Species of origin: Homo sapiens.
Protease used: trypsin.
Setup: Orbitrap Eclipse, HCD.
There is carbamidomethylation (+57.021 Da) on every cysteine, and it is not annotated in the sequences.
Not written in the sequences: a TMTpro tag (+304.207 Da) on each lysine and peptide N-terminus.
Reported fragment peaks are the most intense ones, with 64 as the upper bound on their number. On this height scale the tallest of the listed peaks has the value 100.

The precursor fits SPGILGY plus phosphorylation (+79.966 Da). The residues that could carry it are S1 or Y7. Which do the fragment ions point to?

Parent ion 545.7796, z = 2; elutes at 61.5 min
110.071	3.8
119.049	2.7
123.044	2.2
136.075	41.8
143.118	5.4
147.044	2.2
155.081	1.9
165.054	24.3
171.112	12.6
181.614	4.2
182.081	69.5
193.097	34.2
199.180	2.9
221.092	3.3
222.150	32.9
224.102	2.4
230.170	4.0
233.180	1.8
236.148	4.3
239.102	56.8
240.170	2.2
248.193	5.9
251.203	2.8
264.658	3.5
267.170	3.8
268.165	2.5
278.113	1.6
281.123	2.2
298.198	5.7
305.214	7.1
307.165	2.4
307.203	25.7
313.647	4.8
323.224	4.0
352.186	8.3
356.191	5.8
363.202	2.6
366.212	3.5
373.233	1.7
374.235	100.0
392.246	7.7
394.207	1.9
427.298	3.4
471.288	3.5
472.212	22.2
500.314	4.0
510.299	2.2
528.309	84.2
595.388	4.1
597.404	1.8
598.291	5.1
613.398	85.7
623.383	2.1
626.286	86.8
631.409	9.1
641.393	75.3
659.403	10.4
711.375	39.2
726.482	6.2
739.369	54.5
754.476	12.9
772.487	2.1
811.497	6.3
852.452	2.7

With the modification at S1, the peptide reads S(+79.97)PGILGY. The ion evidence from y1 at 182.081, y2 at 239.102 and b3 at 626.286 matches a modified S1 and not a modification on Y7.

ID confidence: very strong, 99%
Fragment assignments: 626.286 b3, 528.309 b3-H3PO4, 641.393 b4-H3PO4, 182.081 y1, 239.102 y2, 739.369 b4, 136.075 imm. Y, 711.375 a4, 472.212 b1, 754.476 b5-H3PO4, 171.112 internal-GI, 352.186 y3, 305.214 cleaved tag, 811.497 b6-H3PO4, 143.118 internal-GI-CO, 598.291 a3, 471.288 b2-H3PO4, 221.092 y2-H2O, 852.452 b5, 268.165 internal-PGI, 155.081 internal-PG